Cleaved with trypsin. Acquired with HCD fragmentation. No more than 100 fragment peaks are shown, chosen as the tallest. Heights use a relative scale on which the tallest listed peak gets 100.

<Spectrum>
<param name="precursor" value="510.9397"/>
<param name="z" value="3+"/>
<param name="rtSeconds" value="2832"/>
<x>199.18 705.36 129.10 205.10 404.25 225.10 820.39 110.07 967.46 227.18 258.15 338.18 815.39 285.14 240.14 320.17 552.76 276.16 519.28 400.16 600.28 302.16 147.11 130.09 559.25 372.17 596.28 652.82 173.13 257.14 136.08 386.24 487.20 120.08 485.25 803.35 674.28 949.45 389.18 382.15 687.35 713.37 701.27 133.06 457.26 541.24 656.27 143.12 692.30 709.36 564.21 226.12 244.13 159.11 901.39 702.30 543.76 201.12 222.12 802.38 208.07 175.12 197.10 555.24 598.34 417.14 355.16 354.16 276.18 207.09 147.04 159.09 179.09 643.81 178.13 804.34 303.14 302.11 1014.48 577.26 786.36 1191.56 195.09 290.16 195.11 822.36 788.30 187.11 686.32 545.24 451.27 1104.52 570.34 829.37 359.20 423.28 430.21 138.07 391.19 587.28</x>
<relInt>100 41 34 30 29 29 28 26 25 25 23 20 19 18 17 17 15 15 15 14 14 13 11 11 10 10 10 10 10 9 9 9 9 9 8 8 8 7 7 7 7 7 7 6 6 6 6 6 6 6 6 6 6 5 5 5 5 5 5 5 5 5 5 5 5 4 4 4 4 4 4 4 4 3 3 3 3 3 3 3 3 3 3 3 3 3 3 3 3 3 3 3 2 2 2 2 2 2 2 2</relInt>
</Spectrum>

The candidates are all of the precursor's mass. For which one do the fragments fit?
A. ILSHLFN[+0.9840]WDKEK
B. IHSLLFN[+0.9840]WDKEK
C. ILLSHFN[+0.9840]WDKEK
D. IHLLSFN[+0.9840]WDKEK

C, i.e. ILLSHFN[+0.9840]WDKEK. In terms of matched b and y ions, the counts are 11 for A, 10 for B, 14 for C and 8 for D.

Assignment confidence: very high, 99%
Assigned peaks:
- Imm-H, 110.07
- Imm-F, 120.08
- y1-H2O, 129.10
- y1-NH3, 130.09
- y1, 147.11
- Imm-W, 159.09
- internal-LS-CO, 173.13
- internal-SH-CO, 197.10
- a2, 199.18
- internal-LS, 201.12
- internal-SH-H2O, 207.09
- internal-SH, 225.10
- b2, 227.18
- internal-DK, 244.13
- internal-HF-CO, 257.14
- y2-H2O, 258.15
- y2, 276.16
- internal-HF, 285.14
- internal-N[+0.9840]W, 302.11
- internal-LSH-H2O, 320.17
- internal-LSH, 338.18
- internal-SHF-H2O, 354.16
- internal-SHF, 372.17
- y3-H2O, 386.24
- internal-HFN[+0.9840], 400.16
- y3, 404.25
- internal-N[+0.9840]WD, 417.14
- internal-WDK, 430.21
- internal-LLSH, 451.27
- internal-LSHF, 485.25
- internal-SHFN[+0.9840], 487.20
- y4, 519.28
- y8-H2O++, 543.76
- internal-N[+0.9840]WDK, 545.24
- y8++, 552.76
- internal-WDKE, 559.25
- internal-FN[+0.9840]WD, 564.21
- y9-H2O++, 587.28
- y9++, 596.28
- y10-H2O++, 643.81
- y10++, 652.82
- y5-H2O, 687.35
- y5, 705.36
- y11++, 709.36
- y6-H2O, 802.38
- y6, 820.39
- y7-H2O, 949.45
- y7, 967.46
- y8, 1104.52
- y9, 1191.56